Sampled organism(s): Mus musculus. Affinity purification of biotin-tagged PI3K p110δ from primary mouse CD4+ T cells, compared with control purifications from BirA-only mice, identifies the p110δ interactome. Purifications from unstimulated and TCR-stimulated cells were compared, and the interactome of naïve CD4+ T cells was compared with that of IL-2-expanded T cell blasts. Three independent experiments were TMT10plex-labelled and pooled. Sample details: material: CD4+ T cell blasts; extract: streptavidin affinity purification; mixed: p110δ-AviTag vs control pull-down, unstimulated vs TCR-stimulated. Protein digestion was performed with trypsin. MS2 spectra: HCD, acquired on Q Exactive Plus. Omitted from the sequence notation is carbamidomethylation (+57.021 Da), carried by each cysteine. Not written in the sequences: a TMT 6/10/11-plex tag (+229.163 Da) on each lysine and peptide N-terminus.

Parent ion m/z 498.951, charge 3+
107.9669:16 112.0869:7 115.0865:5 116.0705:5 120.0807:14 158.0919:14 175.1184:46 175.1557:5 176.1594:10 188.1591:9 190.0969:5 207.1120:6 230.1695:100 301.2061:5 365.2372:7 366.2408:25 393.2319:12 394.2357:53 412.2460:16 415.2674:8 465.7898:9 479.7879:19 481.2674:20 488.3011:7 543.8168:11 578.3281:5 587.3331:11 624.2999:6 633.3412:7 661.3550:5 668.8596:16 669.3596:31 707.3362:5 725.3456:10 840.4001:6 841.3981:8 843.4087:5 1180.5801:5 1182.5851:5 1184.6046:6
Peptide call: AKGNEQSFR
ID confidence: 99%
Competing matches: n/a
Calculated monoisotopic mass: 1493.8356 Da
Explained intensity: 42%
Bonds covered: 6 of 8
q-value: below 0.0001
Neutral mass: 1493.831 Da
Peak annotations: R-17 immonium (112.09), F immonium (120.08), y1-17 (158.09), y1 (175.12), cleaved tag (230.17), b1 (301.21), b4(2+) (415.27), b5(2+) (479.79), b6(2+) (543.82), b7-18(2+) (578.33), b7(2+) (587.33)